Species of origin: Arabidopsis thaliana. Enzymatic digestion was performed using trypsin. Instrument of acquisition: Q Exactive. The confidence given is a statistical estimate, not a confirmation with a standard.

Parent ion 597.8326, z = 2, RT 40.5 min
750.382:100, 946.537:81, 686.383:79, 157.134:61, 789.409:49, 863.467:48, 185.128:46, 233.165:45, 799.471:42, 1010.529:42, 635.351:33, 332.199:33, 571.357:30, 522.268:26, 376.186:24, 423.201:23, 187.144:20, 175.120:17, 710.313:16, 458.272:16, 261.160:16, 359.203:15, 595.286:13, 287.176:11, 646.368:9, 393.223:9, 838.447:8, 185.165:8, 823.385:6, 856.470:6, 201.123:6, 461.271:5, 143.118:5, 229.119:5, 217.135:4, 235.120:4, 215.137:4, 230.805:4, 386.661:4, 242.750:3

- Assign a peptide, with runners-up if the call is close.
  #1 AIFLDLVTM[Oxidation]R (confidence 99%)

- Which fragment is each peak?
  175.120 (y1 +R), 423.201 (y3 +TM[Oxidation]), 522.268 (y4 +V), 635.351 (y5 +L), 750.382 (y6 +D), 863.467 (y7 +L), 1010.529 (y8 +F), 185.128 (b2 +AI), 332.199 (b3 +F), 359.203 (y3-CH4SO), 458.272 (y4-CH4SO), 571.357 (y5-CH4SO), 686.383 (y6-CH4SO), 799.471 (y7-CH4SO), 946.537 (y8-CH4SO), 157.134 (a2), 201.123 (int. VT), 229.119 (int. LD), 233.165 (int. IF-CO), 261.160 (int. IF), 376.186 (int. FLD)

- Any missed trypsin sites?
  Missed sites: 0.

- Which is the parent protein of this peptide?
  Transducin/WD40 repeat-like superfamily protein (TWD40-2, F4KIH8), residues 144 to 153; the same sequence is also encoded elsewhere (other genes: 5).

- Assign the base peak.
  m/z 750.382 corresponds to y6, i.e. the last 6 residues (DLVTMR), charge 1+.

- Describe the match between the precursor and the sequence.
  theoretical_mz=597.8312; error=+2.4 ppm.